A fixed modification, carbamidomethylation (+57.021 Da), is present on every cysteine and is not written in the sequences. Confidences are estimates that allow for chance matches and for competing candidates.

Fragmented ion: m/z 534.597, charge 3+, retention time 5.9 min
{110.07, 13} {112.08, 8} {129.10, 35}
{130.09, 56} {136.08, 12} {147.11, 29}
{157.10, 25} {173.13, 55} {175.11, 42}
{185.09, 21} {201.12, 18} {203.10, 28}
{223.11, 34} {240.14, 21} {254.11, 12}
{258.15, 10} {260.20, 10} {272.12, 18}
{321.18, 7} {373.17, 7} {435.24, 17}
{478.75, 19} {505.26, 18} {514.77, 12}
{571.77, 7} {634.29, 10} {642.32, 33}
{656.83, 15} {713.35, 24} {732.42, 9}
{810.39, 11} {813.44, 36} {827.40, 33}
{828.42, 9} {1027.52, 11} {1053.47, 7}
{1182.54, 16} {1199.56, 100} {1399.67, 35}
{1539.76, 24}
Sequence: TTSLGDSLNAHSAAEK (confidence 99%)
Mods: none; Formula: C65H108N20O27; Matched intensity: 69%; Backbone bonds with an ion: 10 of 15; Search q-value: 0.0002; Stretches of unproven order: S7-L8, S12-E15
Fragment assignments: 147.11 (y1), 505.26 (y5), 642.32 (y6), 713.35 (y7), 827.40 (y8), 1027.52 (y10), 571.77 (y11++), 1199.56 (y12), 656.83 (y13++), 1399.67 (y14), 203.10 (b2), 129.10 (y1-H2O), 130.09 (y1-NH3), 258.15 (y2-H2O), 1182.54 (y12-NH3), 185.09 (b2-H2O), 272.12 (b3-H2O), 175.11 (a2), 173.13 (internal SL-CO), 201.12 (internal SL), 373.17 (internal SLGD), 110.07 (immonium H)

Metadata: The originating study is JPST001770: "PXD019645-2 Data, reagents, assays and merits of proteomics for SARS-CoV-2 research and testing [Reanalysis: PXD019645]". The peptides result from digestion with trypsin. The peptides were measured on Orbitrap Fusion Lumos.